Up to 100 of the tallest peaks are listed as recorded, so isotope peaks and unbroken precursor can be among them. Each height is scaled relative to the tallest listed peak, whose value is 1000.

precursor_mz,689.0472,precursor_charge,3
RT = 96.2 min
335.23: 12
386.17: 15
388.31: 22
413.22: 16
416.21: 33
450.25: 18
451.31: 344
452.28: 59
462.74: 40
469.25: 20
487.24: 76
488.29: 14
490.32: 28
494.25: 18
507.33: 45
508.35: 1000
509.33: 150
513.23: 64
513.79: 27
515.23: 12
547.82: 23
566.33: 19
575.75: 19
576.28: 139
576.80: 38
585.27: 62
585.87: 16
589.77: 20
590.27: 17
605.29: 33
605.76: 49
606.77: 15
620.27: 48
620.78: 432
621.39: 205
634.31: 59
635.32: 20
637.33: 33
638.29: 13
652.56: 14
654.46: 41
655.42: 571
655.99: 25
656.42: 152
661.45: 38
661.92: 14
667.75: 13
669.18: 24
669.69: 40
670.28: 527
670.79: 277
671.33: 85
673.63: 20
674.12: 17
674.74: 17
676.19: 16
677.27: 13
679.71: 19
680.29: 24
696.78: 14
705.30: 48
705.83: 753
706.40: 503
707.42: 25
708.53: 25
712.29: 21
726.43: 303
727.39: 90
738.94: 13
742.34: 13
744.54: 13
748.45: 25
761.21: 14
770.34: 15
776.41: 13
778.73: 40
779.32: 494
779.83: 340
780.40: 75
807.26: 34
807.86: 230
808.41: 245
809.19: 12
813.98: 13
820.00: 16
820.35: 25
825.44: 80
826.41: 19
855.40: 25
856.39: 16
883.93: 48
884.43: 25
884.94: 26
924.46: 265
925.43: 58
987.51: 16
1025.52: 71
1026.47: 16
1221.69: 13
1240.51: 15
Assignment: [TMTpro]-EMM[Oxidation]LVTSGAVAFGK[TMTpro] (tentative, 50%); alternatively [TMTpro]-EM[Oxidation]MLVTSGAVAFGK[TMTpro] (tentative, 45%)
Observed mass: 2064.120 Da
Matched peaks for the first candidate: 508.35 y2+ | 705.83 b11++ | 655.42 y3+ | 670.28 b10++ | 779.32 b12++ | 620.78 b9++ or y10++ | 451.31 y1+ | 726.43 y4+ | 924.46 b5+ | 807.86 b13++ | 509.33 y2+ isotope | 576.28 b8-H2O++ | 727.39 y4+ isotope | 825.44 b4+ or y5+ | 1025.52 b6+ | 585.27 b8++ | 452.28 y1+ isotope | 925.43 b5+ isotope | 490.32 y2-H2O+ | 708.53 y4-H2O+ | 547.82 b7-H2O++ | 712.29 b3+ | 1026.47 b6+ isotope

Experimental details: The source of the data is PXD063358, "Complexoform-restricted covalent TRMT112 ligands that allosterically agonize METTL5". Sampled organism(s): Homo sapiens. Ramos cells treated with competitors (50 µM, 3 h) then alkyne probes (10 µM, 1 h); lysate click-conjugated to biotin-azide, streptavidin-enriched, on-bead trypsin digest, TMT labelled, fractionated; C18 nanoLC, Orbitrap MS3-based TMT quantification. Sample details: strain: Ramos; material: cells; extract: streptavidin enrichment of probe-labelled proteins (protein-directed ABPP); method: TMT multiplex, MS3, Orbitrap; multiplexed conditions: DMSO or competitors FWG-1A, FWG-1B, FWG-2A, FWG-2B (50 µM, 3 h) followed by alkyne probes FWG-3A, FWG-3B, FWG-4A, FWG-4B (10 µM, 1 h); fraction: 09. The digesting enzyme was trypsin. Precursor fragmentation: CID. Expect fragment mass errors of up to 0.5 m/z.